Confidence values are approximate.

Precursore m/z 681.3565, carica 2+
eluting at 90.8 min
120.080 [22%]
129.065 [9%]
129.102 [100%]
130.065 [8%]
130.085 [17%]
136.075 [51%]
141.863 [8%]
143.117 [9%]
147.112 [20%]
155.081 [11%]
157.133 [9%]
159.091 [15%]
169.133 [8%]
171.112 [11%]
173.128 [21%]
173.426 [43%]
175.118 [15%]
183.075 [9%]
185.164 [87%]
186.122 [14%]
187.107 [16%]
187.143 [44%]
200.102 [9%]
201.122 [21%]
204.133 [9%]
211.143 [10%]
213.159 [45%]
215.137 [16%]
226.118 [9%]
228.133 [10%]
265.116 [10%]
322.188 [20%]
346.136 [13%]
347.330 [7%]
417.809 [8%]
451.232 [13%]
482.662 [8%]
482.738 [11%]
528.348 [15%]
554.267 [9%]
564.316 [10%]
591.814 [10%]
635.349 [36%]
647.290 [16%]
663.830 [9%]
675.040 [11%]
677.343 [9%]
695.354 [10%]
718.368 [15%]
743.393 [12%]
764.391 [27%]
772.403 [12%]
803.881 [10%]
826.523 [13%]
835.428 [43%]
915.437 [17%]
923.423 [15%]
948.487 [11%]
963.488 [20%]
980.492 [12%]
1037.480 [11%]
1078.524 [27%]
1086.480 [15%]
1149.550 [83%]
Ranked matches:
* IVADQAEALEFR [high]
Chemical formula: C60H96N16O20
Calculated monoisotopic mass: 1360.6987 Da
Precursor error: -0.2 ppm
Bonds covered: 10 of 11
From protein: Trk system potassium uptake protein TrkA (CLOSTASPAR_05955, C0D9K5)
Residues whose order the peaks leave open: I1-V2
Identified fragments: 120.080 is Imm-F, 175.118 is y1+, 185.164 is a2+, 213.159 is b2+, 322.188 is y2+, 451.232 is y3+, 564.316 is y4+, 635.349 is y5+, 764.391 is y6+, 835.428 is y7+, 963.488 is y8+, 1078.524 is y9+, 1149.550 is y10+

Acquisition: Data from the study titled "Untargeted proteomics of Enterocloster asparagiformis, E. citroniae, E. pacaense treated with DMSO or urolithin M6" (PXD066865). Proteolysis: trypsin. MS instrument: Orbitrap Fusion.